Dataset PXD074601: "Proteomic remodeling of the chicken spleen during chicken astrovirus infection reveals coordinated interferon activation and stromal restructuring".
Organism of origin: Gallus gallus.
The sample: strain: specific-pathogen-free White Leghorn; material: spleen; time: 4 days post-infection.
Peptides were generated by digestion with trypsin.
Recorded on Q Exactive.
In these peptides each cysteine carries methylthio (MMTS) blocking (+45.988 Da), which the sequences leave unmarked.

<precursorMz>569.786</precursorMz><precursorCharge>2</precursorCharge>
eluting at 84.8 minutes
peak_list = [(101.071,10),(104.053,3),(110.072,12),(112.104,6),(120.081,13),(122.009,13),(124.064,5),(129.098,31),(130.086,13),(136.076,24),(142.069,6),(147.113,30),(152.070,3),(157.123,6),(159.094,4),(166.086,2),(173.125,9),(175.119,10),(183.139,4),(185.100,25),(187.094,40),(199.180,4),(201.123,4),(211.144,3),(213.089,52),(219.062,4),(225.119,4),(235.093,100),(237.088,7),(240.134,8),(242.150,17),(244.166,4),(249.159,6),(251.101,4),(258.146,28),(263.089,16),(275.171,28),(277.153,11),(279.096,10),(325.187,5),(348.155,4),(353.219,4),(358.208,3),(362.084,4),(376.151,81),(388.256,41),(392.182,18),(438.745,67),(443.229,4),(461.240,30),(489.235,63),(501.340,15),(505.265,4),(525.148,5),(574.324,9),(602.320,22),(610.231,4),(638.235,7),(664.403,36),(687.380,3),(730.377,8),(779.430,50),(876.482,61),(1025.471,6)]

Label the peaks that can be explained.
147.113 [y1], 275.171 [y2], 388.256 [y3], 501.340 [y4], 664.403 [y5], 779.430 [y6], 876.482 [y7], 438.745 [y7++], 263.089 [b2], 638.235 [b5], 130.086 [y1-NH3], 258.146 [y2-NH3], 235.093 [a2], 213.089 [internal PD], 242.150 [internal IQ], 249.159 [internal YI-CO], 251.101 [internal DY-CO], 277.153 [internal YI], 279.096 [internal DY], 362.084 [internal CPD], 376.151 [internal PDY], 392.182 [internal DYI], 489.235 [internal PDYI], 505.265 [internal DYII], 525.148 [internal CPDY], 602.320 [internal PDYII], 730.377 [internal PDYIIQ], 101.071 [Imm-Q], 136.076 [Imm-Y]

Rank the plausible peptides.
ICPDYIIQK
Confidence in the match: 99%

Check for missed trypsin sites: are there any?
None present.

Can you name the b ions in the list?
b2 and b5.